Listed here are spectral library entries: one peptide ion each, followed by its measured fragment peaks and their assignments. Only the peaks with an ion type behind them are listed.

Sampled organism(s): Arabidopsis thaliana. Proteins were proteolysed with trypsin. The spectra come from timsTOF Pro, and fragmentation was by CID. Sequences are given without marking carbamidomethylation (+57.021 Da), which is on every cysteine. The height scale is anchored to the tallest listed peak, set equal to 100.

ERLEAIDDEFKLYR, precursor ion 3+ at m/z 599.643
338.181 <1> (y2)
360.110 <1> (internal-DDE)
419.242 <2> (y6-H2O++)
428.247 <1> (y6++)
451.273 <8> (y3)
562.342 <2> (y4-NH3)
579.367 <13> (y4)
712.412 <5> (b6)
726.439 <15> (y5)
809.430 <1> (b7-H2O)
827.423 <1> (b7)
855.493 <1> (y6)
942.455 <3> (b8)
952.488 <2> (y7-H2O)
970.516 <11> (y7)
1071.513 <3> (b9)
1269.642 <1> (y10)
1667.908 <6> (y13)
1796.942 <100> (p)
ID confidence: 0.99

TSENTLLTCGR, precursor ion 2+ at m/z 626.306
392.175 <12> (y3)
459.233 <6> (y8-NH3++)
493.226 <58> (y4)
516.195 <9> (b5-NH3)
532.274 <10> (y9++)
533.231 <11> (b5)
606.312 <100> (y5)
617.302 <18> (p-H2O++)
628.309 <15> (b6-H2O)
719.392 <53> (y6)
820.442 <22> (y7)
934.485 <13> (y8)
1063.535 <32> (y9)
1133.556 <21> (y10-NH3)
ID confidence: 0.99

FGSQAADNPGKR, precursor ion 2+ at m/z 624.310
274.121 <3> (b3-H2O)
283.178 <3> (internal-PGK)
360.238 <6> (y3)
402.184 <5> (b4-H2O)
420.200 <5> (b4)
439.280 <4> (y4-H2O)
440.267 <6> (y4-NH3)
457.295 <14> (y4)
491.233 <6> (b5)
522.267 <3> (y10++)
541.783 <10> (y11-H2O++)
544.247 <4> (b6-H2O)
545.241 <3> (b6-NH3)
550.785 <32> (y11++)
571.336 <39> (y5)
615.321 <15> (p-H2O++)
615.808 <8> (p-NH3++)
686.368 <31> (y6)
757.404 <44> (y7)
811.401 <4> (y8-NH3)
828.439 <61> (y8)
871.370 <3> (b9-NH3)
938.505 <13> (y9-H2O)
939.477 <5> (y9-NH3)
956.516 <19> (y9)
1247.628 <100> (p)
ID confidence: 0.99